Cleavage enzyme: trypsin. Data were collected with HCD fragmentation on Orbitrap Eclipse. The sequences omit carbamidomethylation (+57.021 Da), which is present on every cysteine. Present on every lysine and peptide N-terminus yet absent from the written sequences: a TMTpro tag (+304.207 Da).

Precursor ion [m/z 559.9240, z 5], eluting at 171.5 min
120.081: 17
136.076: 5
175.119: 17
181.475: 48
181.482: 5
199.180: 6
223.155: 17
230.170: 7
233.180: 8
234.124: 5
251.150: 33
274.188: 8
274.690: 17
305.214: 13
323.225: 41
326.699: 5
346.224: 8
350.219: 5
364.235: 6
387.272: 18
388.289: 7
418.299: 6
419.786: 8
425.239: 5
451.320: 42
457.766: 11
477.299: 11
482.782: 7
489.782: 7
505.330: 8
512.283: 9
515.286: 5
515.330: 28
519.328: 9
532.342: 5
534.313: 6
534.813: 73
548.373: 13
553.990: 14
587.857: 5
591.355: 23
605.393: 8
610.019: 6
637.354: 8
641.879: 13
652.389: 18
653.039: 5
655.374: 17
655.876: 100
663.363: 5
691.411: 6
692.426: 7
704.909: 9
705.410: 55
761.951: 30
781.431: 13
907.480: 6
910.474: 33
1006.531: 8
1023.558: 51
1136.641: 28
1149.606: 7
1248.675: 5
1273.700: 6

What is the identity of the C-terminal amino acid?
Arginine, symbol R.

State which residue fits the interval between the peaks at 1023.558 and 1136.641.
It works out to 113.083, which fits leucine or isoleucine (L/I) (residue mass 113.084).

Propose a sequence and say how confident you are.
TKDDLEVIHLIEEHQLVR
Match probability: 99%

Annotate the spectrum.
[(175.119, "y1"), (223.155, "int(IH-CO)"), (251.150, "int(IH)"), (274.188, "y2"), (305.214, "tag ion"), (326.699, "y5++"), (350.219, "int(VIH)"), (364.235, "int(IHL)"), (387.272, "y3"), (419.786, "b2++"), (425.239, "y10+++"), (477.299, "b3++"), (512.283, "y8++"), (515.330, "y4"), (534.813, "b4++"), (553.990, "b9+++"), (591.355, "b5++"), (637.354, "y10++"), (652.389, "y5"), (655.876, "b6++"), (663.363, "int(KDD)"), (705.410, "b7++"), (761.951, "b8++"), (781.431, "y6"), (910.474, "y7"), (1006.531, "y8-NH3"), (1023.558, "y8"), (1136.641, "y9"), (1273.700, "y10")]

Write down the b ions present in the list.
b2, b3, b4, b5, b6, b7, b8 and b9.

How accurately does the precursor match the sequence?
Since the calculated m/z is 559.9240, the error works out to -0.1 ppm.

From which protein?
RNA-binding protein Ro60 (RO60, O08848, Mus musculus), residues 238 to 255.

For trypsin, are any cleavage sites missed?
1: after K2.